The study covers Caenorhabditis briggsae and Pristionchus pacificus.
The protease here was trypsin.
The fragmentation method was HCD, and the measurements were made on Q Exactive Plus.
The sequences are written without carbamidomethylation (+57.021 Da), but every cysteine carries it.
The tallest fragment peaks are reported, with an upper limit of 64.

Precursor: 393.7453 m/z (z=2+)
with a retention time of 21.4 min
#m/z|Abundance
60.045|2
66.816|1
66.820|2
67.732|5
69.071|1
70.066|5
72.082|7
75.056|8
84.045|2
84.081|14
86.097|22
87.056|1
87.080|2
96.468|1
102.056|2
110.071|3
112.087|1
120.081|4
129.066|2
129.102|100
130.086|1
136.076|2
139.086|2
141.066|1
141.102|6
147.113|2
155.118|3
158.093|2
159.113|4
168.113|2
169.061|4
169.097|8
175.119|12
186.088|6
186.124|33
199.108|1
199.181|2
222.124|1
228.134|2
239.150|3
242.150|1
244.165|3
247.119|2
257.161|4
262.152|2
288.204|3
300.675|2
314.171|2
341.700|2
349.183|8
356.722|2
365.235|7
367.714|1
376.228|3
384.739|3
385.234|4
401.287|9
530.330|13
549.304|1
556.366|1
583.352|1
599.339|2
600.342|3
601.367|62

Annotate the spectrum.
Imm-E-H2O at 84.045 | Imm-K-NH3 at 84.081 | Imm-L/I at 86.097 | Imm-E at 102.056 | Imm-R-NH3 at 112.087 | y1-NH3 at 158.093 | b2-H2O at 168.113 | b2-NH3 at 169.097 | y1 at 175.119 | b2 at 186.124 | b3-H2O at 239.150 | b3 at 257.161 | y2 at 288.204 | int(AEL) at 314.171 | y6-NH3++ at 356.722 | y6++ at 365.235 | prec-H2O++ at 384.739 | prec-NH3++ at 385.234 | y3 at 401.287 | y4 at 530.330 | y5-H2O at 583.352 | y5 at 601.367

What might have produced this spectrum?
- GKAELLR 99%

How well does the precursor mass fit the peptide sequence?
theoretical_mz=393.7452; error=+0.1 ppm.